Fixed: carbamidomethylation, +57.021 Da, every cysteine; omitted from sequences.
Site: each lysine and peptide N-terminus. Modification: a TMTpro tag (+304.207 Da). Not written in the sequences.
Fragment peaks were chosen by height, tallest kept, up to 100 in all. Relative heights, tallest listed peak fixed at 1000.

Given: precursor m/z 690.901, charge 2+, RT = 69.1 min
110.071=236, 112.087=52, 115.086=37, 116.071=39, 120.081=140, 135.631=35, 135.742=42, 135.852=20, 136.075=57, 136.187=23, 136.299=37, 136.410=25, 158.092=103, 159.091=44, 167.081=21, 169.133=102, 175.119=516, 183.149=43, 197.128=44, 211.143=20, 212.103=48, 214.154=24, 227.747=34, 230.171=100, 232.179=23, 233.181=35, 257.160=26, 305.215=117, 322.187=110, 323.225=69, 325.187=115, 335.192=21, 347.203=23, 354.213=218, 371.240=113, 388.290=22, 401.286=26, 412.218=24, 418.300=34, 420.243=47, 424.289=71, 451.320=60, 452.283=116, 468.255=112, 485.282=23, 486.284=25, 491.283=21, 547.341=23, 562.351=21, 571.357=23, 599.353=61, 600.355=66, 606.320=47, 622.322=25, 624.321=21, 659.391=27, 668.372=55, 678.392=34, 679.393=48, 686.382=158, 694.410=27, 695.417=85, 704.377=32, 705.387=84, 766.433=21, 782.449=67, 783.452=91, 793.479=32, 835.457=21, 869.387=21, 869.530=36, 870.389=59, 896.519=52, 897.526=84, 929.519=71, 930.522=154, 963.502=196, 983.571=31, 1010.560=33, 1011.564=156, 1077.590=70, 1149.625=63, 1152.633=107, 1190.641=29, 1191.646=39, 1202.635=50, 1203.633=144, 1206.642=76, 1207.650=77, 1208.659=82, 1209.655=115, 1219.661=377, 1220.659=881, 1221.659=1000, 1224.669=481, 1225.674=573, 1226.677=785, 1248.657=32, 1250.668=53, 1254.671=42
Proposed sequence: FFSPLNPVR
Match confidence: confident, 99%
Molecular formula: C60[13C]7H102N14[15N]2O15
Explained intensity: 23%
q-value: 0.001
Precursor neutral mass: 1379.787 Da
Peptide ends: one end was not made by the enzyme
Fragment matches:
imm R-NH3 112.087
imm F 120.081
y1-NH3 158.092
y1 175.119
y2-NH3 257.160
intact tag 305.215
int. PLN 325.187
y3-NH3 354.213
y3 371.240
int. SPLN 412.218
a1 424.289
b1 452.283
y4-NH3 468.255
y4 485.282
a2 571.357
b2 599.353
b3-H2O 668.372
y6-NH3 678.392
b3 686.382
y6 695.417
y7 782.449
b5 896.519
y8 929.519
b6 1010.560

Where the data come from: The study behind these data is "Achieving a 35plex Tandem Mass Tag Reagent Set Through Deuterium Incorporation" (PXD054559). Sample source (organism): Homo sapiens. The sample: material: cells. Digestion: trypsin. Fragmented using HCD.